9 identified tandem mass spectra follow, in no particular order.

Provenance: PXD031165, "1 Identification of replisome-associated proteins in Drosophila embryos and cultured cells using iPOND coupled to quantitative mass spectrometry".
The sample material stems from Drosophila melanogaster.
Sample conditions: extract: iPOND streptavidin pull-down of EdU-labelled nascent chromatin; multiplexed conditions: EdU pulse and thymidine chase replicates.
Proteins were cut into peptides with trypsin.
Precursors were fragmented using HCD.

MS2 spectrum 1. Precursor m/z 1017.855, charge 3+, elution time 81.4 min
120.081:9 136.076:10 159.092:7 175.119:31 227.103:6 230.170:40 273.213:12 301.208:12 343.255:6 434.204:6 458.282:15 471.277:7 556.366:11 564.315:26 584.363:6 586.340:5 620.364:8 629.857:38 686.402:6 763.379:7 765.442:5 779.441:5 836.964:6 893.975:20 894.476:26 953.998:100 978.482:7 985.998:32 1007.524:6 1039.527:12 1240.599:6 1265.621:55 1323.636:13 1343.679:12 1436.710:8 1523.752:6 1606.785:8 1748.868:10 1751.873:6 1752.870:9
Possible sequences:
#1 (+229.16)-IDQAK(+229.16)EDLWNDPEYLSLMQER	secure
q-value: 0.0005
Species: Drosophila melanogaster
Stretches of unproven order: A4-D7, N10-D11, P12-E13, Y14-L15, S16-E20
Marked peaks:
136.076 → Y immonium
159.092 → W immonium
175.119 → y1
230.170 → whole tag
343.255 → b1
458.282 → b2
586.340 → b3
629.857 → b7²⁺
686.402 → b8²⁺
763.379 → y6
779.441 → b9²⁺
893.975 → b11²⁺
894.476 → b11²⁺ iso1
1039.527 → y8
1265.621 → y10

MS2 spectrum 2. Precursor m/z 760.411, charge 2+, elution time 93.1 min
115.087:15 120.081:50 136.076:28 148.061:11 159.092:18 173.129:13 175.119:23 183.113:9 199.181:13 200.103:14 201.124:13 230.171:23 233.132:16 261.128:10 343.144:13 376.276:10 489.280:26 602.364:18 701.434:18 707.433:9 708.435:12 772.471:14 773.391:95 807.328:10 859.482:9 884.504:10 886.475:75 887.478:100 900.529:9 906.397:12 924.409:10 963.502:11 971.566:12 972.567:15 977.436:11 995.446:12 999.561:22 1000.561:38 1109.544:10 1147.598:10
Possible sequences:
#1 (+229.16)-LEGEDLIM(+15.99)IIE	probable
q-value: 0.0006
Species: Drosophila melanogaster
Stretches of unproven order: L1-D5, M8-I10
Marked peaks:
148.061 → y1
230.171 → whole tag
773.391 → b5
886.475 → b6
971.566 → a7
972.567 → a7 iso1
999.561 → b7

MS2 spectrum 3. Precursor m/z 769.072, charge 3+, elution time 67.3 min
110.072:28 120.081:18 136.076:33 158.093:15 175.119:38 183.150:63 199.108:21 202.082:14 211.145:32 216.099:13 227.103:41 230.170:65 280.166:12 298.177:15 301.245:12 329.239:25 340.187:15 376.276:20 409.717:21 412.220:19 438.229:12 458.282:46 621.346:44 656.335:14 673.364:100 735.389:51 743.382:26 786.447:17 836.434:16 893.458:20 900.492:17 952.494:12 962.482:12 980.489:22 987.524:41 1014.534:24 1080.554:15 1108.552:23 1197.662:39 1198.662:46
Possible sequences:
#1 (+229.16)-VEYNTGSQPLSNLPLSNSR	secure
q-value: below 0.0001
Species: Drosophila melanogaster
Stretches of unproven order: P9-L10, P14-S18
Marked peaks:
136.076 → Y immonium
158.093 → y1-NH3
175.119 → y1
183.150 → internal PL-CO
202.082 → internal SN
211.145 → internal PL
216.099 → internal NT
230.170 → whole tag
280.166 → internal PLS-H2O
298.177 → internal PLS
301.245 → a1
329.239 → b1
412.220 → internal PLSN
458.282 → b2
621.346 → b3
656.335 → y6-NH3
673.364 → y6
735.389 → b4
786.447 → y7
836.434 → b5
893.458 → b6
900.492 → y8
952.494 → a7
962.482 → b7-H2O
980.489 → b7
987.524 → y9
1080.554 → a8
1108.552 → b8
1197.662 → y11
1198.662 → y11 iso1

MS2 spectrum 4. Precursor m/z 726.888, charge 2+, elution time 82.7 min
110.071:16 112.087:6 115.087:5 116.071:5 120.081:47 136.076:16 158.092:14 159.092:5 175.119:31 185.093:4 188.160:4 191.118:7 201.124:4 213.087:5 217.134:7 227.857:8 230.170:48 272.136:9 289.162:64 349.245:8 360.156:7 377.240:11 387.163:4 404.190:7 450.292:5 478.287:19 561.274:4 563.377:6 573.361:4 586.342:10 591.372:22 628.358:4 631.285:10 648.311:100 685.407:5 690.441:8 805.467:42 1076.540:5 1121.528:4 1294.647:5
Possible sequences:
#1 (+229.16)-FTLVDPFDGGR	secure
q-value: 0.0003
Species: Drosophila melanogaster
Stretches of unproven order: P6-F7
Marked peaks:
112.087 → R-NH3 immonium
120.081 → F immonium
158.092 → y1-NH3
175.119 → y1
185.093 → internal DP-CO
213.087 → internal DP
230.170 → whole tag
272.136 → y3-NH3
289.162 → y3
349.245 → a1
360.156 → internal DPF
377.240 → b1
387.163 → y4-NH3
404.190 → y4
450.292 → a2
478.287 → b2
563.377 → a3
573.361 → b3-H2O
591.372 → b3
631.285 → y6-NH3
648.311 → y6
690.441 → b4
805.467 → b5
1076.540 → y10

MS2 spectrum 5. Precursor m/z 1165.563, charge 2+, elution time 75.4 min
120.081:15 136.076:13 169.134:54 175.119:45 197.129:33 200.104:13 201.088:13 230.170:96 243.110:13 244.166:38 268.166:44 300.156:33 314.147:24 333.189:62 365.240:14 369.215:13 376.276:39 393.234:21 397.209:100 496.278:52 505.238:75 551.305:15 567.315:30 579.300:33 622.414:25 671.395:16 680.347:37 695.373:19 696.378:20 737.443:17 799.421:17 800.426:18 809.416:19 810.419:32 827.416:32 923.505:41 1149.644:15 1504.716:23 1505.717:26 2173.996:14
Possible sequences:
#1 (+229.16)-YGETFPVC(+57.02)TAIIEDGDASR	probable
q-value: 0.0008
Species: Drosophila melanogaster
Stretches of unproven order: G2-E3, P6-D14, G15-D16, A17-S18
Marked peaks:
120.081 → F immonium
136.076 → Y immonium
175.119 → y1
230.170 → whole tag
333.189 → y3
365.240 → a1
393.234 → b1
505.238 → y5
551.305 → a3
579.300 → b3
680.347 → b4
799.421 → a5
827.416 → b5

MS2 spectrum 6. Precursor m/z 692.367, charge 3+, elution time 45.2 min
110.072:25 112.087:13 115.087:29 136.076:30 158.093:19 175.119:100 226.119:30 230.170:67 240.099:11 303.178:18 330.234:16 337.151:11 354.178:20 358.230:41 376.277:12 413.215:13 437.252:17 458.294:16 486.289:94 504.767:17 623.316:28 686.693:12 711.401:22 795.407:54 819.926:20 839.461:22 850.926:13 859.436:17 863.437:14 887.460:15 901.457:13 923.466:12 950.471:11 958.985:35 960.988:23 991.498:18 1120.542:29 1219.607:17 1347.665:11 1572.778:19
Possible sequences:
#1 (+229.16)-QQPQQVEQTRGEYVR	secure
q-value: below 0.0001
Stretches of unproven order: P3-Q4, V6-E7, Q8-R10, G11-E12
Marked peaks:
112.087 → R-NH3 immonium
136.076 → Y immonium
158.093 → y1-NH3
175.119 → y1
226.119 → internal QP
230.170 → whole tag
330.234 → a1
354.178 → internal QPQ
358.230 → b1
437.252 → y3
458.294 → a2
486.289 → b2
504.767 → y8²⁺
623.316 → y5
686.693 → parent-NH3³⁺
711.401 → b4
795.407 → y13²⁺
819.926 → b12²⁺
839.461 → b5
850.926 → y14-NH3²⁺
859.436 → y14²⁺
863.437 → y7-NH3
901.457 → b13²⁺
991.498 → y8-NH3
1120.542 → y9-NH3
1219.607 → y10-NH3
1347.665 → y11-NH3
1572.778 → y13-NH3

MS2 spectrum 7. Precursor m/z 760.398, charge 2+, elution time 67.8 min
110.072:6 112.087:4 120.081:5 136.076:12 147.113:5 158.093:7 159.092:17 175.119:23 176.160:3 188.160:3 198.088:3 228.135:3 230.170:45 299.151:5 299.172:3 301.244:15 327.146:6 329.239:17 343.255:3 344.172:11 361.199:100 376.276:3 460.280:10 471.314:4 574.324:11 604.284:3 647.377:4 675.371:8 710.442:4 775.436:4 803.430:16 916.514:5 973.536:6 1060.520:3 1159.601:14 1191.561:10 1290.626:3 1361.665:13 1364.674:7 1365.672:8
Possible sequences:
#1 (+229.16)-VMNTQLGADWR	secure
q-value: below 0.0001
Species: Drosophila melanogaster
Stretches of unproven order: A8-D9
Marked peaks:
112.087 → R-NH3 immonium
158.093 → y1-NH3
159.092 → W immonium
175.119 → y1
230.170 → whole tag
299.172 → internal QLG
301.244 → a1
329.239 → b1
344.172 → y2-NH3
361.199 → y2
460.280 → b2
574.324 → b3
604.284 → y5
647.377 → a4
675.371 → b4
775.436 → a5
803.430 → b5
916.514 → b6
973.536 → b7
1060.520 → y9
1159.601 → b9
1191.561 → y10

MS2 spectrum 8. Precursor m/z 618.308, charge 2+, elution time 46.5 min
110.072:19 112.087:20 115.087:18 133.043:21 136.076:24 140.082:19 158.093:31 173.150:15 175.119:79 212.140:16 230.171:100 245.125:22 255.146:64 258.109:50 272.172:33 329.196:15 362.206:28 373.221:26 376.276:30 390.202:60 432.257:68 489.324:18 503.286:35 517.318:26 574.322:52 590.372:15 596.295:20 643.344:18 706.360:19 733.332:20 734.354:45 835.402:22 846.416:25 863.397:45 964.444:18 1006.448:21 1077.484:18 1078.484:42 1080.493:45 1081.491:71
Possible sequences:
#1 (+229.16)-C(+57.02)IAC(+57.02)ETPR	secure
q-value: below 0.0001
Species: Drosophila melanogaster
Stretches of unproven order: none
Marked peaks:
112.087 → R-NH3 immonium
133.043 → C(cam) immonium
158.093 → y1-NH3
175.119 → y1
230.171 → whole tag
255.146 → y2-NH3
272.172 → y2
362.206 → a1
373.221 → y3
390.202 → b1
503.286 → b2
574.322 → b3
706.360 → a4
733.332 → y6
734.354 → b4
835.402 → a5
846.416 → y7
863.397 → b5
964.444 → b6

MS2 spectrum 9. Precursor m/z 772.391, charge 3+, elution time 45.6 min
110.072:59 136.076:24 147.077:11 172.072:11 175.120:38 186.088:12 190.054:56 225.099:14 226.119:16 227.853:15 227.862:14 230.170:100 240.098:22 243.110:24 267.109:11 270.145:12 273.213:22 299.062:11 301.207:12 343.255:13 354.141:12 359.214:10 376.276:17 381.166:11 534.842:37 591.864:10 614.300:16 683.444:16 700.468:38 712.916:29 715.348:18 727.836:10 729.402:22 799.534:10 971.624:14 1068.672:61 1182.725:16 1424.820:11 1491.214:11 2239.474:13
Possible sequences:
#1 (+42.01)-M(+15.99)EQNSTAAGNANPATVPAK(+229.16)R	probable
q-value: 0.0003
Stretches of unproven order: E2-A8, G9-A11, A14-T15, P17-K19
Marked peaks:
175.120 → y1
190.054 → b1
230.170 → whole tag
243.110 → internal AGN
270.145 → internal PAT
534.842 → y8²⁺
591.864 → y9²⁺
683.444 → y4-NH3
700.468 → y4
712.916 → y12²⁺
799.534 → y5
971.624 → y7
1068.672 → y8
1182.725 → y9
1424.820 → y12